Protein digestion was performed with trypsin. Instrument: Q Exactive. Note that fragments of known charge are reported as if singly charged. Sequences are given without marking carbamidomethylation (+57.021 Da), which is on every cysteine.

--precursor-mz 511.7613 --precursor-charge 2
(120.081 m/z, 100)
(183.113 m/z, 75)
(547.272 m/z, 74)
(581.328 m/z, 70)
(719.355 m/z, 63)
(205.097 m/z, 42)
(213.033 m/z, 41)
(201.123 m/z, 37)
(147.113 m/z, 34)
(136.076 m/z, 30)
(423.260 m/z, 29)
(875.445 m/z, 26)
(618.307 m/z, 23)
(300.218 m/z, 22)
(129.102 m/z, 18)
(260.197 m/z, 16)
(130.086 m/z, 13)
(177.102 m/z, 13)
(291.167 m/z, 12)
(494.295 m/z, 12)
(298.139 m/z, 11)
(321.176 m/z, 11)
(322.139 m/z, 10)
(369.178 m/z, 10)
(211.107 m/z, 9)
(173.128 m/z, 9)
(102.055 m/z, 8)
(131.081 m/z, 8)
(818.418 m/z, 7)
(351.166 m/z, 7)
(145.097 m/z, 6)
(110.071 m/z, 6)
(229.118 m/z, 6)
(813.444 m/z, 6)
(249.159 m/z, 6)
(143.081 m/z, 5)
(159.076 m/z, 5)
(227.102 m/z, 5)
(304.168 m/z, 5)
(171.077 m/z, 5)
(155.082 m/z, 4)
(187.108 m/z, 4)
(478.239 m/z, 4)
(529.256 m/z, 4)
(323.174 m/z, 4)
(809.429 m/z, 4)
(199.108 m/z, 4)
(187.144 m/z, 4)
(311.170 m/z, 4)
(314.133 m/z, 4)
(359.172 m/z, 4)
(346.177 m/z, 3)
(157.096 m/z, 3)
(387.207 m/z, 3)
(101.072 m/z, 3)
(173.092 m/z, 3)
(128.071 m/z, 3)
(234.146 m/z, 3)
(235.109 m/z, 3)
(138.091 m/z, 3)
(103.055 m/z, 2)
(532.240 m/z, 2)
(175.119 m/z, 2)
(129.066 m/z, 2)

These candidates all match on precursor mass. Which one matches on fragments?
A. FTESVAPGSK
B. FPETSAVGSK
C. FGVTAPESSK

Option C. How many b and y ions match? 4 for A, 4 for B and 10 for C.

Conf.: high
What each peak is:
E immonium	102.055
F immonium	120.081
y1-H2O	129.102
y1-NH3	130.086
int TA-CO	145.097
y1	147.113
int TA-H2O	155.082
int GV	157.096
int TA	173.092
int VT-CO	173.128
a2	177.102
int VT-H2O	183.113
int PE-CO	199.108
int VT	201.123
b2	205.097
int PE	227.102
y2	234.146
int APE	298.139
b3	304.168
int PES	314.133
y3	321.176
y5-H2O	529.256
y5	547.272
y6	618.307
y7	719.355
y8	818.418
y9	875.445